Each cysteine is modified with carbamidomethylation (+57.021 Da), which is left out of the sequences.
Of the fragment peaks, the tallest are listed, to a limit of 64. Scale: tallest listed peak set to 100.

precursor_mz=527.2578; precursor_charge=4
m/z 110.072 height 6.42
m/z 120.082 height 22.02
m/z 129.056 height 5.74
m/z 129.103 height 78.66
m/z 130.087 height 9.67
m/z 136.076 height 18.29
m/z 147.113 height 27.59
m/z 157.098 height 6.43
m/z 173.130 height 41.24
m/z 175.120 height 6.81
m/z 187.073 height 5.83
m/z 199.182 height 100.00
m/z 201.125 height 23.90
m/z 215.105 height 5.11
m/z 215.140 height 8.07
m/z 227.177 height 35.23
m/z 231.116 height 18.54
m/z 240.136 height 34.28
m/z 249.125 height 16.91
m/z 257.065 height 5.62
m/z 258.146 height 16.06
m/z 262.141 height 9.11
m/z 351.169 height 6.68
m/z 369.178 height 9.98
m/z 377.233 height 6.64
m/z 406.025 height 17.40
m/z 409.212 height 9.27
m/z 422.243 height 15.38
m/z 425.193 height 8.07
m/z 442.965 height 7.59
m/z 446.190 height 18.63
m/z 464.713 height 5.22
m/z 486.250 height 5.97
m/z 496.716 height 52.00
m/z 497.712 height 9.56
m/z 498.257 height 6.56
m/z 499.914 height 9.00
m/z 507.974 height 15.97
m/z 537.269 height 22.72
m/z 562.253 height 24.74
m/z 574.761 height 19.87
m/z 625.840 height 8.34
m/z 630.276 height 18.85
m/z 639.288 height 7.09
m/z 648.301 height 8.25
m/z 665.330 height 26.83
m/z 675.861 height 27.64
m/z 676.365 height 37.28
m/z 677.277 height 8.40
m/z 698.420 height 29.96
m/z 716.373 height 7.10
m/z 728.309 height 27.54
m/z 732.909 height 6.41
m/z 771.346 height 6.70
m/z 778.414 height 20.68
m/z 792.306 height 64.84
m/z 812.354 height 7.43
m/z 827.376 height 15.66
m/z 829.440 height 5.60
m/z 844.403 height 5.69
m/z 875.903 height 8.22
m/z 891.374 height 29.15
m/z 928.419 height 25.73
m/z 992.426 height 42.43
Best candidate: IIEKDVMEGVTVDDHMM[+15.9949]K
ID confidence: low
Lower-ranked matches: IIEKDVMEGVTVDDHM[+15.9949]MK (low)
The peaks do not settle the modification site.
Protein: DBIRD complex subunit ZNF326 (ZNF326, Q5BKZ1); Protein positions: 384-401; Species: Homo sapiens
Ions assigned (first sequence): a2 (199.182), y1-H2O (129.103), y6 (792.306), y8^2 (496.716), y8 (992.426), int VT-CO (173.130), b2 (227.177), int EK-H2O (240.136), b6 (698.420), y7 (891.374), y1 (147.113), y6-CH4SO (728.309), y8-CH4SO (928.419), y4 (562.253), int VT (201.125), y10^2 (574.761), y11-H2O^2 (630.276), y7^2 (446.190), int VM (231.116), int EK (258.146), y7-CH4SO (827.376), y1-NH3 (130.087), y5 (677.277), y15^2 (875.903), y3 (425.193), y11^2 (639.288), int GV (157.098), immonium H (110.072), int EG (187.073), b7 (829.440), y8-CH4SO^2 (464.713), int DV (215.105)

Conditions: The origin of the sample is Homo sapiens. The sample was digested using trypsin. Tandem mass spectra were obtained by HCD.